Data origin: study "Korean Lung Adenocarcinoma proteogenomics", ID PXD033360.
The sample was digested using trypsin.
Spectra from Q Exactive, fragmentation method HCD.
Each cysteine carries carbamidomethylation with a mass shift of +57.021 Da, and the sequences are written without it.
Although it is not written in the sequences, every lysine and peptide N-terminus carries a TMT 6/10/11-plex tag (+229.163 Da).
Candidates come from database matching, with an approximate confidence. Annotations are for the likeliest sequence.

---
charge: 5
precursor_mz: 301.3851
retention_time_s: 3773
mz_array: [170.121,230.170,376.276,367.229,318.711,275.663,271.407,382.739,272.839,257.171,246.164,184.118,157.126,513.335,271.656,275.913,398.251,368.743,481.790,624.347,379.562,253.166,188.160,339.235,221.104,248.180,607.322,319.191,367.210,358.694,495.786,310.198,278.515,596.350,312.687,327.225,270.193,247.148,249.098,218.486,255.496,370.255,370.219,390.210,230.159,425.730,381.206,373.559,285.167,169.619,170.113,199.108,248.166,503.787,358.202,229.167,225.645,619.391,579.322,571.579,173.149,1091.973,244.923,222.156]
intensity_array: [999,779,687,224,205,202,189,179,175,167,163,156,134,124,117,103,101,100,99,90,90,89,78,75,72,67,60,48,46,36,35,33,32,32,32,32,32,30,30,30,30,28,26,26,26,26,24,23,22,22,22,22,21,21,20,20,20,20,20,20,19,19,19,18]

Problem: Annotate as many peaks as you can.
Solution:
184.118,b1(2+)
230.170,cleaved tag
247.148,y4(3+)
255.496,b4(3+)
257.171,y2(2+)
310.198,b3-NH3(2+)
312.687,y3-H2O(2+)
318.711,b3(2+)
339.235,a1
367.229,b1
370.219,y4(2+)
376.276,y1
379.562,y7(3+)
382.739,b4(2+)
398.251,internal LRQ
425.730,y5-NH3(2+)
495.786,b6(2+)
503.787,y6-NH3(2+)
513.335,y2
619.391,b3-NH3

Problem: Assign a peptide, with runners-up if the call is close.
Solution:
- HLRQPEHK (prob. 95%)

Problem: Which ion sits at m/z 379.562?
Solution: What appears at m/z 379.562 is y7(3+), namely the last 7 residues (LRQPEHK), charge 3+.

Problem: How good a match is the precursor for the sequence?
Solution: m/z (calc) = 301.3849; error = +0.5 ppm.

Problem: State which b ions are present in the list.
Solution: b1, b3, b4 and b6.

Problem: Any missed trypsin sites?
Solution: Count: 1. Location: after R3.